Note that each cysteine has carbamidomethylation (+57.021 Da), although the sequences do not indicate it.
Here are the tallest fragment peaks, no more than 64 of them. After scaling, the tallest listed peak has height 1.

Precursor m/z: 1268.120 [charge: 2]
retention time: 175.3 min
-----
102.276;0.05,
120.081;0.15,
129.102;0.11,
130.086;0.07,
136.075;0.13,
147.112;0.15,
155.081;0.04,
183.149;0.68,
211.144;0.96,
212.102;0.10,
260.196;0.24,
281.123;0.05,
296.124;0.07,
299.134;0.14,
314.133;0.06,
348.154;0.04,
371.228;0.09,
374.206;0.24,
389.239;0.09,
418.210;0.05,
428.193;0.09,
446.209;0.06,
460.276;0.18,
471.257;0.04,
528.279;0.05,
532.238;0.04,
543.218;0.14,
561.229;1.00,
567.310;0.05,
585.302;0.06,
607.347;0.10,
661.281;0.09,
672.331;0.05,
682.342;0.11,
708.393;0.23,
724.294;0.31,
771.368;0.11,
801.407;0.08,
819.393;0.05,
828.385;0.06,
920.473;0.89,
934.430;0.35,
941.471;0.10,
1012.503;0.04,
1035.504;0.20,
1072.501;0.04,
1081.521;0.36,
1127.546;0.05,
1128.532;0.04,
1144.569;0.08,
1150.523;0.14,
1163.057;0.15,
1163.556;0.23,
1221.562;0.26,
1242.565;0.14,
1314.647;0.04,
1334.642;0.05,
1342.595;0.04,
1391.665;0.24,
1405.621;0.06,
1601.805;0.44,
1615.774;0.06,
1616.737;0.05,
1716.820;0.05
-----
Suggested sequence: PIYPGGSFDPLGLADDPDTFAELK - confident, 99%
Mods: none
Chemical formula: C117H171N25O38
Monoisotopic mass: 2534.2217 Da
Intensity explained: 85%
Bond coverage: 20 of 23
Peptide ends: one end was not made by the enzyme
Fragment assignments: 120.081: imm F; 129.102: y1-H2O; 130.086: y1-NH3; 136.075: imm Y; 147.112: y1; 155.081: internal PG; 183.149: a2; 211.144: b2; 212.102: internal PGG; 260.196: y2; 296.124: internal PDT-H2O; 299.134: internal PGGS; 314.133: internal PDT; 348.154: internal FAE; 371.228: y3-H2O; 374.206: b3; 389.239: y3; 460.276: y4; 471.257: b4; 528.279: b5; 532.238: internal PDTFA; 561.229: internal PGGSFD; 567.310: internal PLGLAD; 585.302: b6; 607.347: y5; 661.281: internal PDTFAE; 672.331: b7; 708.393: y6; 801.407: y15²⁺; 819.393: b8; 920.473: y8; 934.430: b9; 1035.504: y9; 1072.501: y21-H2O²⁺; 1081.521: y21²⁺; 1144.569: b11; 1150.523: y10; 1163.057: y22²⁺; 1163.556: y22²⁺ M+1; 1221.562: y11; 1334.642: y12; 1391.665: y13; 1601.805: y15; 1615.774: b16; 1716.820: y16

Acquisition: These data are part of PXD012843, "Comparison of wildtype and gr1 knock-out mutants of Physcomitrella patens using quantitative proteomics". Origin (species): Physcomitrium patens. Recorded for this sample: material: protonema; treatment: high light; time: 1 h; mixed genotypes: wild type background (plastid roGFP2 sensor line) and gr1 knockout. The digest was prepared with trypsin. Mass spectrometer: Q Exactive. Fragmentation method: HCD.